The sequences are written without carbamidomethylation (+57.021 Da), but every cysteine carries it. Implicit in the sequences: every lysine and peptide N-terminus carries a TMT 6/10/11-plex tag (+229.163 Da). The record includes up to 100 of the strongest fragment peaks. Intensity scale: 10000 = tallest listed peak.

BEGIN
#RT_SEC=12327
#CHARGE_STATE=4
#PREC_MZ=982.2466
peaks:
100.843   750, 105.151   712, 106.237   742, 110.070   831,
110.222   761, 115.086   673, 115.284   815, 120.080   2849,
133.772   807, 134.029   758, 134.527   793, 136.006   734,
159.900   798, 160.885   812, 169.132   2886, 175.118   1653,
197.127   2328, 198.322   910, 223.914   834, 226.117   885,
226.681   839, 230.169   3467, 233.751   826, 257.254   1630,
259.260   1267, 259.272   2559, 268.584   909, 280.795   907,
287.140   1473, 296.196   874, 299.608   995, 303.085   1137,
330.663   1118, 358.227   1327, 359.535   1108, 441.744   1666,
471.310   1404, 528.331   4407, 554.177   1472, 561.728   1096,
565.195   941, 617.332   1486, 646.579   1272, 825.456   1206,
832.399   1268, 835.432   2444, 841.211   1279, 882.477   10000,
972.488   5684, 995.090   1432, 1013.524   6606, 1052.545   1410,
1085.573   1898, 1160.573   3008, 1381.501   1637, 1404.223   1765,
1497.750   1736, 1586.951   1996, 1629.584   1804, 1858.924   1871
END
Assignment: QLGPQEMFPVVLGDMDASGNLNANIIHAFSQNIR (confidence 0.90)
Modified residues: only the fixed ones | Molecular formula: C169[13C]4H274N47[15N]O52S2 | Calculated mass: 3924.9818 Da | Intensity explained: 46% | Source protein: Mitochondrial import receptor subunit TOM40 (MGAL_10B074369, A0A8B6EVJ7) | Neutral mass: 3924.957 Da | Residues whose order the peaks leave open: P4-E6, P9-I25, A28-F29, S30-I33
Identified fragments:
- 175.118: y1
- 617.332: y5
- 835.432: y7
- 972.488: y8
- 1085.573: y9
- 358.227: b1
- 471.310: b2
- 528.331: b3
- 882.477: b6
- 1013.524: b7
- 1160.573: b8
- 296.196: int. PVV
- 110.070: immonium H
- 120.080: immonium F
- 230.169: cleaved tag

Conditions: Organism: Mytilus galloprovincialis. Experimental condition: material: oocytes; multiplexed conditions: seawater control, DMSO 1.5 M, ethylene glycol 1.5 M, each cryoprotectant with flash freezing or monitored slow freezing; fraction: 7. The peptides come from proteins digested with trypsin. Mass spectrometer: LTQ Orbitrap Elite.